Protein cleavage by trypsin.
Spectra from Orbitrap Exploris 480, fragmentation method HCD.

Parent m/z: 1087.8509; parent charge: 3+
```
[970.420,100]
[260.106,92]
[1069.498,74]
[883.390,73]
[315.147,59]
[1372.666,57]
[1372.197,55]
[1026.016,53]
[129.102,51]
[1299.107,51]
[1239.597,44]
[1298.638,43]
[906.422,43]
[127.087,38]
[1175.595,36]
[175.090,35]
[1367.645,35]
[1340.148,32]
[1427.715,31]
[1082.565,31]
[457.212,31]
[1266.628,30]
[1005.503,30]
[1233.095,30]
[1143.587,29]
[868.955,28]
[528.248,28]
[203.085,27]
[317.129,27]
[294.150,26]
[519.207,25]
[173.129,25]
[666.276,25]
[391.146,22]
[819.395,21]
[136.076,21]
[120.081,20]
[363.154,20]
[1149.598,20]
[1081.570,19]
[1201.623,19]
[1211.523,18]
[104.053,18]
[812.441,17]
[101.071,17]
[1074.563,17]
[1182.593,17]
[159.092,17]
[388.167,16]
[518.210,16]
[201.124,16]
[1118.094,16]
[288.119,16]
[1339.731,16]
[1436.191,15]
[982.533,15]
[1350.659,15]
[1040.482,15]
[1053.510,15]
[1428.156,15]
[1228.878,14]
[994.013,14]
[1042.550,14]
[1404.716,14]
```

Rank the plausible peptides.
AMGMQFMDDAIWQKLQQGIVSPEEAYM(+15.99)K
Est. probability: 90%

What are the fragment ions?
y2: 294.150
y3: 457.212
y4: 528.248
y7: 883.390
y8: 970.420
y9: 1069.498
y10: 1182.593
y11: 1239.597
y12: 1367.645
y15 2+: 868.955
y17 2+: 1026.016
y18 2+: 1082.565
y19 2+: 1118.094
y20 2+: 1175.595
y21 2+: 1233.095
y22 2+: 1298.638
y24 2+: 1436.191
b2: 203.085
b3: 260.106
b4: 391.146
b5: 519.207
b6: 666.276
b18 2+: 1040.482
y1-H2O: 129.102
y7-CH4SO: 819.395
y8-CH4SO: 906.422
y22-CH4SO 2+: 1266.628
a2: 175.090
a4: 363.154
internal-WQ: 315.147
internal-GMQ: 317.129
immonium Q: 101.071
immonium M: 104.053
immonium F: 120.081
immonium Y: 136.076
immonium W: 159.092